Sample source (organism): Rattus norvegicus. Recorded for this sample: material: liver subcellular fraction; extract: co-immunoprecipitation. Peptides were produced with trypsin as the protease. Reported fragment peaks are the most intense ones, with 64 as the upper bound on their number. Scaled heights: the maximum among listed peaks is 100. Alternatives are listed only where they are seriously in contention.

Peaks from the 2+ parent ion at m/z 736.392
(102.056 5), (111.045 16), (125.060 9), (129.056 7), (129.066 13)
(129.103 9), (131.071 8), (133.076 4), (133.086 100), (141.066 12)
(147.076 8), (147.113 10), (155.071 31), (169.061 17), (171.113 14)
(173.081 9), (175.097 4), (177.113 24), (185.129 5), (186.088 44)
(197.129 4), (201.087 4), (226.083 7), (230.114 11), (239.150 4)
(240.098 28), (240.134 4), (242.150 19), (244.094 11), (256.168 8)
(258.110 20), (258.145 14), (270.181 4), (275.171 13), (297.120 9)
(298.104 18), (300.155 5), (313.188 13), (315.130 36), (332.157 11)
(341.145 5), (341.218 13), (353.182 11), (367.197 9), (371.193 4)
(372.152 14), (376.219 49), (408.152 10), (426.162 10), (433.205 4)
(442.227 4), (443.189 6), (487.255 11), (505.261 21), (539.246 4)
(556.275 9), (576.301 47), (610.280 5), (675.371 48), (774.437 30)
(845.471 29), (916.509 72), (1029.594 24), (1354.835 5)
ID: ANEQLAAVVAETQK
Estimated confidence: 0.99
Could also be: none
Explained intensity: 71%
Backbone bonds with an ion: 12 of 13
Source protein: Arginase-1 (Arg1, P07824)
Residues: 76-89
Observed mass: 1470.769 Da
Residues the ladder does not order: A1-N2
Ion assignments:
- Imm-E, 102.056
- y1-H2O, 129.103
- y1, 147.113
- b2-NH3, 169.061
- int(AV), 171.113
- int(LA), 185.129
- b2, 186.088
- int(AE), 201.087
- int(NE-H2O), 226.083
- int(TQ), 230.114
- int(EQ-H2O), 240.098
- int(QL), 242.150
- int(NE), 244.094
- int(LAA), 256.168
- int(EQ), 258.110
- y2-NH3, 258.145
- int(AVV), 270.181
- y2, 275.171
- b3-H2O, 297.120
- b3-NH3, 298.104
- int(VAE), 300.155
- int(QLA), 313.188
- b3, 315.130
- int(AAVV), 341.218
- int(EQL-H2O), 353.182
- int(EQL), 371.193
- int(NEQ), 372.152
- y3, 376.219
- b4-NH3, 426.162
- int(EQLA), 442.227
- b4, 443.189
- y4-H2O, 487.255
- y4, 505.261
- b5-NH3, 539.246
- b5, 556.275
- y5, 576.301
- b6-NH3, 610.280
- y6, 675.371
- y7, 774.437
- y8, 845.471
- y9, 916.509
- y10, 1029.594